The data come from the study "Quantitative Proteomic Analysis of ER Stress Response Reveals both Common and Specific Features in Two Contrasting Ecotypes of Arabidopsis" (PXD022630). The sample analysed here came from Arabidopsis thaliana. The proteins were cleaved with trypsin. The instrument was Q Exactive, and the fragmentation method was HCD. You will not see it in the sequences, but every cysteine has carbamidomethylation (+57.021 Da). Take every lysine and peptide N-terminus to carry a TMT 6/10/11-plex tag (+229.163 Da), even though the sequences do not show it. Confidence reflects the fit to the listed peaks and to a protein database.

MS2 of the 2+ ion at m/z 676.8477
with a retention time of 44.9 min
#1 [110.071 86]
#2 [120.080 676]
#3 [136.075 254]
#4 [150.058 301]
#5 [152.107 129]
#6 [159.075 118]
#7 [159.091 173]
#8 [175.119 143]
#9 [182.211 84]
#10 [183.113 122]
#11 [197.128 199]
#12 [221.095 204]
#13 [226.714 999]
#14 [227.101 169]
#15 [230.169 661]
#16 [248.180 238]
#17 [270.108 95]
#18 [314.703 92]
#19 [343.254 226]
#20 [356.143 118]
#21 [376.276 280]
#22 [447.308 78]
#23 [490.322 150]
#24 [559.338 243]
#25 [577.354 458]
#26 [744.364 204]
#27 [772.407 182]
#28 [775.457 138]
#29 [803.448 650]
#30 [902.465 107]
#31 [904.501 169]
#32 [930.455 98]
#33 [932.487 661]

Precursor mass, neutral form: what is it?
A neutral mass of 1351.681 Da follows from (m/z − 1.00728) × 2.

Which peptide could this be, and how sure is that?
LFSPEEISAM - 0.99

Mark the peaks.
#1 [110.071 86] ?
#2 [120.080 676] immonium F
#3 [136.075 254] ?
#4 [150.058 301] y1
#5 [152.107 129] ?
#6 [159.075 118] int. SA
#7 [159.091 173] ?
#8 [175.119 143] ?
#9 [182.211 84] ?
#10 [183.113 122] ?
#11 [197.128 199] ?
#12 [221.095 204] y2
#13 [226.714 999] ?
#14 [227.101 169] int. PE
#15 [230.169 661] intact tag
#16 [248.180 238] ?
#17 [270.108 95] ?
#18 [314.703 92] ?
#19 [343.254 226] b1
#20 [356.143 118] int. PEE
#21 [376.276 280] ?
#22 [447.308 78] ?
#23 [490.322 150] b2
#24 [559.338 243] b3-H2O
#25 [577.354 458] b3
#26 [744.364 204] ?
#27 [772.407 182] ?
#28 [775.457 138] a5
#29 [803.448 650] b5
#30 [902.465 107] ?
#31 [904.501 169] a6
#32 [930.455 98] ?
#33 [932.487 661] b6

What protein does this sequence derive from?
Heat shock 70 kDa protein BIP3 (BIP3, Q8H1B3), residues 159 to 168; it is shared, with other genes numbering 1.

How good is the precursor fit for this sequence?
Using the theoretical m/z of 676.8521, one obtains an error of -6.5 ppm.

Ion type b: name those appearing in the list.
b1, b2, b3, b5 and b6.

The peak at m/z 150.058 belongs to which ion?
The signal at m/z 150.058 is annotated y1: the last residue (M), charge 1+.